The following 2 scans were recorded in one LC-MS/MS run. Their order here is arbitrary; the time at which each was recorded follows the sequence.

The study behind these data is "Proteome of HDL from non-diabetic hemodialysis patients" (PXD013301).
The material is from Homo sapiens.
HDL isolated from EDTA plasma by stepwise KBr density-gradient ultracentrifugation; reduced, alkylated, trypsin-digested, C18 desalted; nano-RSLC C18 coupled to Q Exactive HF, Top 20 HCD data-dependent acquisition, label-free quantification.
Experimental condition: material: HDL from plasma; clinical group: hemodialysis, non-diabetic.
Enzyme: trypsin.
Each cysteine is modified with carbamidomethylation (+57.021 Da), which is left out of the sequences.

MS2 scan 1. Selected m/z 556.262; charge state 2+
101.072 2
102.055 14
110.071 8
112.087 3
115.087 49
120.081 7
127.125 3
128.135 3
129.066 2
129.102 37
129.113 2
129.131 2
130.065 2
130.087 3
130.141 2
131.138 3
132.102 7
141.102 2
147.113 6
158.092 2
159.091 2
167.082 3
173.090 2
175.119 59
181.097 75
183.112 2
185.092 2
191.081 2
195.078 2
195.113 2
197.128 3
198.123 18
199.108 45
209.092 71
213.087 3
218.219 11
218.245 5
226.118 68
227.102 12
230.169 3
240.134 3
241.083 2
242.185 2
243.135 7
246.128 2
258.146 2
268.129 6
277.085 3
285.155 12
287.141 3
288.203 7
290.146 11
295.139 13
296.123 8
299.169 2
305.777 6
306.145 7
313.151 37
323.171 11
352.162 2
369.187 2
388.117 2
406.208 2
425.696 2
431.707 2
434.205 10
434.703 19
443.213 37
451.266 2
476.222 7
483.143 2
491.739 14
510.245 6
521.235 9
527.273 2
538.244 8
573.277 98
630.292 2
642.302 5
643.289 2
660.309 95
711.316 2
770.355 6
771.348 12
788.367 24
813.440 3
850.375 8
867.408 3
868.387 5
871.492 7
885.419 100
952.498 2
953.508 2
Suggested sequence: EPPQSPWDR, 99%
Peak assignments: 175.12: y1, 290.15: y2, 476.22: y3, 573.28: y4, 287.14: y4(2+), 660.31: y5, 788.37: y6, 885.42: y7, 443.21: y7(2+), 491.74: y8(2+), 227.10: b2, 158.09: y1-NH3, 642.30: y5-H2O, 770.36: y6-H2O, 771.35: y6-NH3, 867.41: y7-H2O, 868.39: y7-NH3, 434.70: y7-NH3(2+), 209.09: b2-H2O, 306.15: b3-H2O, 434.21: b4-H2O, 521.24: b5-H2O, 102.06: a1, 199.11: a2, 167.08: int. SP-H2O, 185.09: int. SP, 195.11: int. PP, 198.12: int. PQ-CO, 226.12: int. PQ, 295.14: int. PQS-H2O, 313.15: int. PQS, 323.17: int. PPQ, 101.07: immonium Q, 112.09: immonium R-NH3, 129.11: immonium R, 159.09: immonium W
Elution time: 26.1 minutes

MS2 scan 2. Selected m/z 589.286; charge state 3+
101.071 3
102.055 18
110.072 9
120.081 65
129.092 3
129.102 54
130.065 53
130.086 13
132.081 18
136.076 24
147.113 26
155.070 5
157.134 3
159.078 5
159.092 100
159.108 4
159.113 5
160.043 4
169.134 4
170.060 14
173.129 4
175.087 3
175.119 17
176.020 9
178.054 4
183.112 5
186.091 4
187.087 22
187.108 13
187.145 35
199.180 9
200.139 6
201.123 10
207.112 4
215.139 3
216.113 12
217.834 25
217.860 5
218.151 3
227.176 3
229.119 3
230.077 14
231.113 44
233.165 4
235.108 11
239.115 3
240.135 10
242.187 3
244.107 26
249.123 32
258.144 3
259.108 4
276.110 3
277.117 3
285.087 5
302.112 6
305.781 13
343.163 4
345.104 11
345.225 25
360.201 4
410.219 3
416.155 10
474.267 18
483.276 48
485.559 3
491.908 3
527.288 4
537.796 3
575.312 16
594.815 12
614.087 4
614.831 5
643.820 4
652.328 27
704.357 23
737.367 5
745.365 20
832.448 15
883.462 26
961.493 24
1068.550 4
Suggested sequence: EFWDNLEKETEGLR, 99%
Peak assignments: 175.12: y1, 345.23: y3, 474.27: y4, 575.31: y5, 704.36: y6, 832.45: y7, 961.49: y8, 537.80: y9(2+), 594.82: y10(2+), 652.33: y11(2+), 745.37: y12(2+), 277.12: b2, 643.82: y11-NH3(2+), 259.11: b2-H2O, 102.06: a1, 249.12: a2, 343.16: int. DNL, 416.16: int. WDN, 120.08: immonium F, 159.09: immonium W
Elution time: 40.8 minutes